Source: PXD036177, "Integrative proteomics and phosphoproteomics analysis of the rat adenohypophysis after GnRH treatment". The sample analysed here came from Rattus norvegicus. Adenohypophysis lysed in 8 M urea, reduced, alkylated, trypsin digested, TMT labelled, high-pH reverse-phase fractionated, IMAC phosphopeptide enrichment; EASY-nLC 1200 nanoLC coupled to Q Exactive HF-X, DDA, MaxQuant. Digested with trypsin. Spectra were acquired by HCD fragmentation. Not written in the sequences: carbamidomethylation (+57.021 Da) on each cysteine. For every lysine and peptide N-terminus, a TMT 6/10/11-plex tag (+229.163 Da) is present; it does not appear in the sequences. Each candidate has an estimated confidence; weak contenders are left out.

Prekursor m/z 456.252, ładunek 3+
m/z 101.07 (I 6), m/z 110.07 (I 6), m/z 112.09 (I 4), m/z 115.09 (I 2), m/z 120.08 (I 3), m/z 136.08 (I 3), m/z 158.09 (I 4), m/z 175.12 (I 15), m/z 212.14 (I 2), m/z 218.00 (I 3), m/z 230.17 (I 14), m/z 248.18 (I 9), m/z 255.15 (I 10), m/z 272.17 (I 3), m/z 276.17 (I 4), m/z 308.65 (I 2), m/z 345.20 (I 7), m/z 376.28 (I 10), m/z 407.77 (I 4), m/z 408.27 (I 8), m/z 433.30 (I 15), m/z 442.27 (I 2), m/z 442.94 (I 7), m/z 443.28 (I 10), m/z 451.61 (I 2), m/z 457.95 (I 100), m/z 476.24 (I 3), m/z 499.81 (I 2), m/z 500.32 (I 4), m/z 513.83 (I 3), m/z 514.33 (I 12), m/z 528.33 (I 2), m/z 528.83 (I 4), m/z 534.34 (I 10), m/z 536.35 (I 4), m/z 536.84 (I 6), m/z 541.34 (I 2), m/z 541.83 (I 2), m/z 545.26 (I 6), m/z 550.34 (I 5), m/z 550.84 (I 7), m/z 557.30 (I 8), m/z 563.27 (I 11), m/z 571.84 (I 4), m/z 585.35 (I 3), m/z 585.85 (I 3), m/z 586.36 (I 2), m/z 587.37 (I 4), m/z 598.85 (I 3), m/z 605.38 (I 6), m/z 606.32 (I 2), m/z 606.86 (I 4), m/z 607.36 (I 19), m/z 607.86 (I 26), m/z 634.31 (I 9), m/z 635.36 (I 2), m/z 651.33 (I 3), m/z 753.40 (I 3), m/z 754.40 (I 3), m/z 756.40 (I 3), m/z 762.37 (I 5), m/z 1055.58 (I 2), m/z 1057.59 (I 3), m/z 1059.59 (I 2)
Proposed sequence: DMSAQATGK, secure, 99%
Modifications: only the fixed ones | Share of listed intensity explained: 24% | Bond coverage: 8 of 8 | Organism: Rattus norvegicus
Ions assigned: y1 +K (376.28); y2 +G (433.30); y3 +T (534.34); y4 +A (605.38); b1 +D (345.20); b2 +M (476.24); b3 +S (563.27); b4 +A (634.31); b5 +Q (762.37); y4-H2O (587.37); b3-H2O (545.26); a4 (606.32); imm Q (101.07); whole tag (230.17)